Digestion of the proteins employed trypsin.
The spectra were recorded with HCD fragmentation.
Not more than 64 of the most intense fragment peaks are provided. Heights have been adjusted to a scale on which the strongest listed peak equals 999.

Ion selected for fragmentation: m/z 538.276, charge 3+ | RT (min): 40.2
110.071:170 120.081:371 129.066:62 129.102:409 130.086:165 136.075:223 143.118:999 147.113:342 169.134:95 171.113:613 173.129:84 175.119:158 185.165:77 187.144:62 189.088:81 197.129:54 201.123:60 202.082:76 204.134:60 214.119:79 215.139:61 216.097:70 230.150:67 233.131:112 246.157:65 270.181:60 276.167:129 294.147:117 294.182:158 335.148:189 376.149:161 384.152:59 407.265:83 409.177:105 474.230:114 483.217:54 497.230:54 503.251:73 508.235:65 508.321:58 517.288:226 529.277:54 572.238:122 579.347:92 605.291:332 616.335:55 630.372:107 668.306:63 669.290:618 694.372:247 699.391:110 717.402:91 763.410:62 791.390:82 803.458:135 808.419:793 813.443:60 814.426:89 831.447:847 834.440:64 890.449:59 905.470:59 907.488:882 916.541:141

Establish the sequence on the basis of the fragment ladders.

Since the precursor at m/z 538.276 has charge 3+, its neutral mass is 1611.806 Da.

y-ion ladder, read starting at the C-terminus, from H2O plus a proton (19.018):
y1 147.113: +128.095 = K
y2 294.147: +147.034 = M(+15.99)
y3 409.177: +115.030 = D
y4 572.238: +163.061 = Y
y5 669.290: +97.052 = P
Gap between the last y ion and the whole peptide (MH+): 943.52 = an unresolved gap

Take a proton (1.007) as the start and read the b series from the N-terminus:
b? 517.288: +516.281 = an unresolved gap
b? 630.372: +113.084 = L/I
b? 717.402: +87.030 = S
b? 831.447: +114.045 = N

From b 831.447, y 669.290 and the neutral mass: 113.08 = L/I

These steps get as far as {516.281}LSNLPYDM(ox)K, leaving the gaps open. L = Leu or Ile.

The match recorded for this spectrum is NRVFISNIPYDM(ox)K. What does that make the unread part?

516.281 Da is NRVF, whose residues add up to 516.281.
The whole peptide comes to 1611.808 Da, against 1611.806 measured.

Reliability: 0.99
Annotation: F immonium at 120.081 | y1-H2O at 129.102 | y1-NH3 at 130.086 | Y immonium at 136.075 | y1 at 147.113 | y2-CH4SO at 230.150 | y2 at 294.147 | y5 2+ at 335.148 | int. PYD at 376.149 | y3 at 409.177 | b4 at 517.288 | y4 at 572.238 | y5-CH4SO at 605.291 | b5 at 630.372 | y5 at 669.290 | b6-H2O at 699.391 | b6 at 717.402 | b7-H2O at 813.443 | b7-NH3 at 814.426 | b7 at 831.447